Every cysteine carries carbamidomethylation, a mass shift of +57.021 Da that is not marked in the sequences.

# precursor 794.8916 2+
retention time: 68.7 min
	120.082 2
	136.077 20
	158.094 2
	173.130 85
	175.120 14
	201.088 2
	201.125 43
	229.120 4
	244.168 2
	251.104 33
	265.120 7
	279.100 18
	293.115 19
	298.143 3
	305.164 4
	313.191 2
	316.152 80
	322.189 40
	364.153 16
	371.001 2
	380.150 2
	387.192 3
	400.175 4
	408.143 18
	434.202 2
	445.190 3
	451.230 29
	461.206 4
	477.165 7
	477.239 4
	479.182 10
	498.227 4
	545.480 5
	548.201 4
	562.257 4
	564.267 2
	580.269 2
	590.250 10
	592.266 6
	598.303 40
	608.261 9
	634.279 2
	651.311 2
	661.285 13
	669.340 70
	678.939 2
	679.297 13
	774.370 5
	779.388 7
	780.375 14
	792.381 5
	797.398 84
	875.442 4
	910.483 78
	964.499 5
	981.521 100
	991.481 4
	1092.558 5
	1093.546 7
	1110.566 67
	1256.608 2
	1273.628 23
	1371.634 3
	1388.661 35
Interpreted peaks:
Imm-F	120.082
Imm-Y	136.077
y1-NH3	158.094
a2	173.130
y1	175.120
internal EA	201.088
b2	201.125
internal LD	229.120
internal DY-CO	251.104
internal YE-CO	265.120
internal DY	279.100
internal YE	293.115
b3-H2O	298.143
y2-NH3	305.164
internal ALQ	313.191
b3	316.152
y2	322.189
internal YEA	364.153
internal DYE	408.143
y3-NH3	434.202
y3	451.230
b4-H2O	461.206
internal YEAL	477.239
internal DYEA	479.182
a5	580.269
b5-H2O	590.250
y4	598.303
b5	608.261
b6-H2O	661.285
y5	669.340
b6	679.297
b7-H2O	774.370
y6-H2O	779.388
y6-NH3	780.375
b7	792.381
y6	797.398
y7	910.483
y8-NH3	964.499
y8	981.521
b9	991.481
y9-H2O	1092.558
y9-NH3	1093.546
y9	1110.566
y10-NH3	1256.608
y10	1273.628
y11-NH3	1371.634
y11	1388.661
Suggested sequence: SLDYEALQAFEFR
Probability correct: 99%
Mods: none | Elemental formula: C73H105N17O23 | Backbone bonds with an ion: 11 of 12 | Residues the ladder does not order: S1-L2

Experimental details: Sample: Homo sapiens. The technique used to fragment the peptides was HCD.